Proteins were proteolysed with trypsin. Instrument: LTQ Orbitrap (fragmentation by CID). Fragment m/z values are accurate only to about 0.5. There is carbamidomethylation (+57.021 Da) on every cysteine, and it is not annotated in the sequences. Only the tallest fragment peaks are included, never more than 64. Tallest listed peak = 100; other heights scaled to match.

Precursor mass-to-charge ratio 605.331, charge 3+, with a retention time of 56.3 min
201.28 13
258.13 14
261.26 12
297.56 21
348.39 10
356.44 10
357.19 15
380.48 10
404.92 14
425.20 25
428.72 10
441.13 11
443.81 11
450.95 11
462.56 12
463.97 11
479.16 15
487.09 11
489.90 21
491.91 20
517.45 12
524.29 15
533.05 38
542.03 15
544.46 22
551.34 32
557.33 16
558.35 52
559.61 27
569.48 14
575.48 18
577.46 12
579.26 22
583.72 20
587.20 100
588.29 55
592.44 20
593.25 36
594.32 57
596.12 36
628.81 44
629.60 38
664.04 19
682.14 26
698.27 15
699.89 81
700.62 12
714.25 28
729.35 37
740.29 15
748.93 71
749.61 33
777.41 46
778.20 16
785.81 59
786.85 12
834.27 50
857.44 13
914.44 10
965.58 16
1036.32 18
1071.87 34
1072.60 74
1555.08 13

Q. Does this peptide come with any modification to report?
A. None.

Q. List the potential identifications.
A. NEIPEVFAGDIAAAVGLK
Posterior probability: 99%

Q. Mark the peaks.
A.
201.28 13 none
258.13 14 none
261.26 12 none
297.56 21 none
348.39 10 none
356.44 10 none
357.19 15 b(3)
380.48 10 none
404.92 14 none
425.20 25 none
428.72 10 none
441.13 11 none
443.81 11 none
450.95 11 b(8)++
462.56 12 none
463.97 11 none
479.16 15 b(9)++
487.09 11 none
489.90 21 none
491.91 20 none
517.45 12 none
524.29 15 none
533.05 38 none
542.03 15 none
544.46 22 none
551.34 32 none
557.33 16 none
558.35 52 y(6)
559.61 27 none
569.48 14 none
575.48 18 none
577.46 12 none
579.26 22 none
583.72 20 none
587.20 100 none
588.29 55 none
592.44 20 none
593.25 36 b(11)++
594.32 57 none
596.12 36 none
628.81 44 b(12)++
629.60 38 none
664.04 19 none
682.14 26 none
698.27 15 none
699.89 81 b(14)++
700.62 12 none
714.25 28 none
729.35 37 y(15)++
740.29 15 none
748.93 71 none
749.61 33 b(15)++
777.41 46 none
778.20 16 none
785.81 59 y(16)++
786.85 12 none
834.27 50 b(17)++
857.44 13 y(9)
914.44 10 y(10)
965.58 16 none
1036.32 18 none
1071.87 34 none
1072.60 74 b(10)
1555.08 13 none

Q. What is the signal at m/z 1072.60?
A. m/z 1072.60, ion b(10), the first 10 residues (NEIPEVFAGD), charge 1+.

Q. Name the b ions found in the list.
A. b3, b8, b9, b10, b11, b12, b14, b15 and b17.

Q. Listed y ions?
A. y6, y9, y10, y15 and y16.